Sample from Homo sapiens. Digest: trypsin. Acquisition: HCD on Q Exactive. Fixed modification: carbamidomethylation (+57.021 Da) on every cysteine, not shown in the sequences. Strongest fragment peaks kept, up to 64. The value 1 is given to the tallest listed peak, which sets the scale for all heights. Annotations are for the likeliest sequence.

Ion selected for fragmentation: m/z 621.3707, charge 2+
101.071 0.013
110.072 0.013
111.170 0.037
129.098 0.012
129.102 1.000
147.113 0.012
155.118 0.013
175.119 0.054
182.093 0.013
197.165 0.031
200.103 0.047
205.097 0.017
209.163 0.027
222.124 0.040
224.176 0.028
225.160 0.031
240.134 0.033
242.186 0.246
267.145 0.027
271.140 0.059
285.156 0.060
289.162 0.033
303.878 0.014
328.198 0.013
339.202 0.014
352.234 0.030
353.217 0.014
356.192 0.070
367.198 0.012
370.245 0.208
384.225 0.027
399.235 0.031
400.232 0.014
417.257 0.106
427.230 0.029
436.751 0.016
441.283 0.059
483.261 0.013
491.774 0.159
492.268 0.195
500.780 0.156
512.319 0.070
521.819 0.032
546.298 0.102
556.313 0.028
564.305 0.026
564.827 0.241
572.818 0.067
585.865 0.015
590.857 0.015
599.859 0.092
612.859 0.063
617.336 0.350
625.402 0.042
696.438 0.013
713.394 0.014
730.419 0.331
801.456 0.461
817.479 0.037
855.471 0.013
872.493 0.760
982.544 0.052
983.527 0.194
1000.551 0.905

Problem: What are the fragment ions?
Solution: 101.071 (Q immonium), 175.119 (y1), 200.103 (internal QA), 224.176 (b2-H2O), 225.160 (b2-NH3), 242.186 (b2), 271.140 (internal QAA), 289.162 (y2), 328.198 (internal KQA), 352.234 (b3-H2O), 353.217 (b3-NH3), 370.245 (b3), 384.225 (internal QAAI), 399.235 (internal KQAA), 400.232 (y3-NH3), 417.257 (y3), 436.751 (y8²⁺), 441.283 (b4), 491.774 (y9-H2O²⁺), 492.268 (y9-NH3²⁺), 500.780 (y9²⁺), 512.319 (b5), 546.298 (y4), 556.313 (y10-NH3²⁺), 564.827 (y10²⁺), 612.859 (prec-NH3²⁺), 617.336 (y5), 625.402 (b6), 696.438 (b7), 713.394 (y6-NH3), 730.419 (y6), 801.456 (y7), 855.471 (y8-NH3), 872.493 (y8), 982.544 (y9-H2O), 983.527 (y9-NH3), 1000.551 (y9)

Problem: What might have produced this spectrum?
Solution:
  LKQAAIAEKNR: near certain

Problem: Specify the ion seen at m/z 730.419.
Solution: Peak at m/z 730.419, assigned y6: the last 6 residues (IAEKNR), charge 1+.

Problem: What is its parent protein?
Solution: Myomesin-1 (MYOM1, P52179), residues 1561 to 1571.

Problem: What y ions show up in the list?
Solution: y1, y2, y3, y4, y5, y6, y7, y8, y9 and y10.